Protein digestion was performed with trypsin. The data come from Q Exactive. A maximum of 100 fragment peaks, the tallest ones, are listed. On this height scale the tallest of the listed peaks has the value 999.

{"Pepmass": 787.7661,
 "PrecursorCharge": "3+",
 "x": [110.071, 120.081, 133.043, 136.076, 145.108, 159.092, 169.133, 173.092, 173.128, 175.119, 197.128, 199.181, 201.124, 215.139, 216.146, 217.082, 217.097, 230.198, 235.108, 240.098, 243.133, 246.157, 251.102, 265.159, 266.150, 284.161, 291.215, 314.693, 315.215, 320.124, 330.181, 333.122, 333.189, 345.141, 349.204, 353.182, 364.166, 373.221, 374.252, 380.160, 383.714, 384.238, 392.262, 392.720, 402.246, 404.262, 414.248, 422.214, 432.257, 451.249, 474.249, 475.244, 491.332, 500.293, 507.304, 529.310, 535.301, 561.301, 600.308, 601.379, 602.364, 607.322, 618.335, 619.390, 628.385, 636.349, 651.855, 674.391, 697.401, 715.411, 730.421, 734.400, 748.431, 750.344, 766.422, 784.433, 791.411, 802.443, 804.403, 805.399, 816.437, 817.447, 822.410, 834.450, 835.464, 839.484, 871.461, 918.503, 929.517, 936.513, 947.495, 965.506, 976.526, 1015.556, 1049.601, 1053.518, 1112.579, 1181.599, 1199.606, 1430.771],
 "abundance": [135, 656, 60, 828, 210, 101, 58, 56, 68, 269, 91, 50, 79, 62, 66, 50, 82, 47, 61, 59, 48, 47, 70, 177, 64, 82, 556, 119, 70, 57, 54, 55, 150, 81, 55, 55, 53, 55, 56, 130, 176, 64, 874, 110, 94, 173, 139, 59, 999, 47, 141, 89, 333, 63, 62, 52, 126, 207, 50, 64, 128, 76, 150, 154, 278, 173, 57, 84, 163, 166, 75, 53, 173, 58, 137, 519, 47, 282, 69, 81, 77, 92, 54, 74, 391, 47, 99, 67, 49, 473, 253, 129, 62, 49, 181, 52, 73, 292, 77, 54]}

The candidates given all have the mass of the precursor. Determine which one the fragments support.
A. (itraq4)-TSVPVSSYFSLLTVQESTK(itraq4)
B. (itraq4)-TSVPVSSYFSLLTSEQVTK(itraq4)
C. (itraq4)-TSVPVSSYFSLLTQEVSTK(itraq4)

The answer is B. Matched b and y ions by option: 15 for A, 18 for B and 15 for C.

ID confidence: 99%
Identified fragments: 291.215 [y1], 392.262 [y2], 491.332 [y3], 619.390 [y4], 748.431 [y5], 835.464 [y6], 936.513 [y7], 1049.601 [y8], 246.157 [b1], 333.189 [b2], 432.257 [b3], 529.310 [b4], 628.385 [b5], 715.411 [b6], 802.443 [b7], 965.506 [b8], 1112.579 [b9], 1199.606 [b10], 374.252 [y2-H2O], 601.379 [y4-H2O], 602.364 [y4-NH3], 730.421 [y5-H2O], 817.447 [y6-H2O], 918.503 [y7-H2O], 414.248 [b3-H2O], 697.401 [b6-H2O], 784.433 [b7-H2O], 947.495 [b8-H2O], 1181.599 [b10-H2O], 404.262 [a3], 169.133 [int(VP-CO)], 173.128 [int(SL-CO)], 197.128 [int(VP)], 201.124 [int(SL)], 215.139 [int(LT)], 217.082 [int(SE)], 217.097 [int(FS-H2O)], 235.108 [int(FS)], 251.102 [int(SY)], 266.150 [int(SVP-H2O)], 284.161 [int(SVP)], 345.141 [int(SEQ)], 120.081 [F immonium], 136.076 [Y immonium], 145.108 [tag ion]